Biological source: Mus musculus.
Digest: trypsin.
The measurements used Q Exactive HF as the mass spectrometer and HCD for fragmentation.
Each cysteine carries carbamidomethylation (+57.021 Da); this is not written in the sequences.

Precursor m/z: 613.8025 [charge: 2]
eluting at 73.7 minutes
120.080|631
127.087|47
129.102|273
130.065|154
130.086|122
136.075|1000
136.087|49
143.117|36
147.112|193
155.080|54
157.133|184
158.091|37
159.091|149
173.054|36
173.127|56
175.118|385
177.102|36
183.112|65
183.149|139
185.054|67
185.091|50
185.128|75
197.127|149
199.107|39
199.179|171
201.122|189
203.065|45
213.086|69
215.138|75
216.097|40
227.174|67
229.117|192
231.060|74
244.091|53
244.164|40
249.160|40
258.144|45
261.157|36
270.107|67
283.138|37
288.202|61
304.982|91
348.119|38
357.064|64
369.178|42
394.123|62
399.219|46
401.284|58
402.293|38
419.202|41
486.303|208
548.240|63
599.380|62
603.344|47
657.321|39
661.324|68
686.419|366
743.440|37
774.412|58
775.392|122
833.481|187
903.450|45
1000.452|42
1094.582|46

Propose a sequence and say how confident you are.
DDYFSLPITR
Chance of being right: 99%

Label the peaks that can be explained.
120.080  immonium F
136.075  immonium Y
158.091  y1-NH3
173.127  int(SL-CO)
175.118  y1
183.112  int(SL-H2O)
197.127  int(IT-H2O)
201.122  int(SL)
203.065  a2
215.138  int(IT)
231.060  b2
394.123  b3
486.303  y4
599.380  y5
686.419  y6
833.481  y7